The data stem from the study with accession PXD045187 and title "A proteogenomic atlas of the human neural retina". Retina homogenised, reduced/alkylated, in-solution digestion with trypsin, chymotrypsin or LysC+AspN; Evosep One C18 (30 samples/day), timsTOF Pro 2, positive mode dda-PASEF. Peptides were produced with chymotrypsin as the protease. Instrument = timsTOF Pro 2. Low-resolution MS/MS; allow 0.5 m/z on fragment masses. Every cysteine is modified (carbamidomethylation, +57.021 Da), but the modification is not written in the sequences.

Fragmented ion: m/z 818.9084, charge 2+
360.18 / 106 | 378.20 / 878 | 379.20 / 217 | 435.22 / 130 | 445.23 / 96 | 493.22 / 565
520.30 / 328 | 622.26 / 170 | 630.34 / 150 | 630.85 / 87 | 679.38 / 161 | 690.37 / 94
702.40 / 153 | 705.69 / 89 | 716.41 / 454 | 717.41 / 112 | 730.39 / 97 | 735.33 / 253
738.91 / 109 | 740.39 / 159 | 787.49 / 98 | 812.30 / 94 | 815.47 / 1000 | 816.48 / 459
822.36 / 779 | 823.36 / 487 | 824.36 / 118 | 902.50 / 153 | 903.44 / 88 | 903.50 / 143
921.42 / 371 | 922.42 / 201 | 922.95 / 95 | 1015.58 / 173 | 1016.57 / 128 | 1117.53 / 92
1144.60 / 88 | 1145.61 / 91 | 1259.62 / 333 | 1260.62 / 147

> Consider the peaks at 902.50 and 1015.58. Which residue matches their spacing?
Gap: 113.08 | Match: leucine or isoleucine (L/I) | Residue mass: 113.08

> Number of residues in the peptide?
The peptide is 14 residues long.

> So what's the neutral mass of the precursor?
Multiplying (m/z − 1.00728) by 2 gives a neutral mass of 1635.802 Da.

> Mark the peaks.
y3 378.20; y4 493.22; y5 622.26; y6 735.33; y7 822.36; y8 921.42; y10 1117.53; b4 520.30; b6 716.41; b7 815.47; b8 902.50; b9 1015.58; b10 1144.60; b11 1259.62; b11^2+ 630.34; y3-H2O 360.18; a7 787.49; y3 M+1 379.20; b6 M+1 717.41; b7 M+1 816.48; y7 M+1 823.36; y8 M+1 922.42; b9 M+1 1016.57; b11 M+1 1260.62

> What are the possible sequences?
IKDYPVVSIEDPFD
How sure: confident, 99%
Other contenders: none found

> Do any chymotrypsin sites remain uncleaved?
1 in total, after F13.

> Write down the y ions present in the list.
y3, y4, y5, y6, y7, y8 and y10.